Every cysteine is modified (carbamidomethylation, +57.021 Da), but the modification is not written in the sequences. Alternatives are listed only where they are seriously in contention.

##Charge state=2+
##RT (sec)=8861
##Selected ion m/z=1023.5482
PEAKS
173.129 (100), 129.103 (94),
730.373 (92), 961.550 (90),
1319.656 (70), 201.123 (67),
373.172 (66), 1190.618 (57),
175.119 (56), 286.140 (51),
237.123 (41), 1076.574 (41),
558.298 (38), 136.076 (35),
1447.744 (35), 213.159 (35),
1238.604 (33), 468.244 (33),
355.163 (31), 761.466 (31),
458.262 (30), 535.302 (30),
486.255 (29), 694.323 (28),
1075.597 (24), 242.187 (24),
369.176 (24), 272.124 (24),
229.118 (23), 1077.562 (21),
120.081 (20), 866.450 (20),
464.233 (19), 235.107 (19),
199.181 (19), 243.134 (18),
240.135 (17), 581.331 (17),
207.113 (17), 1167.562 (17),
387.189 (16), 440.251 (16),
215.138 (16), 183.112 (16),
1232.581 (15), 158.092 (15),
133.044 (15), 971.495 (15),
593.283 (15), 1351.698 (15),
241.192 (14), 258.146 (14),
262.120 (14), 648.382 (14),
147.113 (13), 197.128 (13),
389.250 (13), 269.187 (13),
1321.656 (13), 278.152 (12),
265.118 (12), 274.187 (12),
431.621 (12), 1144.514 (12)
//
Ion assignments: 120.081 = Imm-F, 158.092 = y_1-NH3, 173.129 = a_2, 175.119 = y_1, 183.112 = b_2-H2O, 201.123 = b_2, 215.138 = internal EI-CO, 229.118 = internal DL, 240.135 = b_3-H2O, 242.187 = internal LK, 243.134 = internal EI, 258.146 = b_3, 262.120 = internal NF, 272.124 = internal VGD, 274.187 = y_2, 286.140 = internal GDL, 355.163 = b_4-H2O, 373.172 = b_4, 458.262 = a_5, 468.244 = b_5-H2O, 486.255 = b_5, 535.302 = y_4, 581.331 = b_6-H2O, 648.382 = y_5, 761.466 = y_6, 961.550 = y_8, 1076.574 = y_9, 1190.618 = y_10, 1319.656 = y_11, 1447.744 = y_12
Top hit: TVGDLLKENN(+0.98)AEIINFVR [65%]; else TVGDLLKEN(+0.98)NAEIINFVR [35%]
Localization is not certain.
Protein match: Elongation factor Ts (tsf, B4F2D2); Observed mass: 2045.082 Da

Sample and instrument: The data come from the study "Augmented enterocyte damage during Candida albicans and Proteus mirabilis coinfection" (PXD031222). The study's record names Candida albicans and Proteus mirabilis HI4320. Peptides were produced with trypsin as the protease. Source instrument: Q Exactive HF.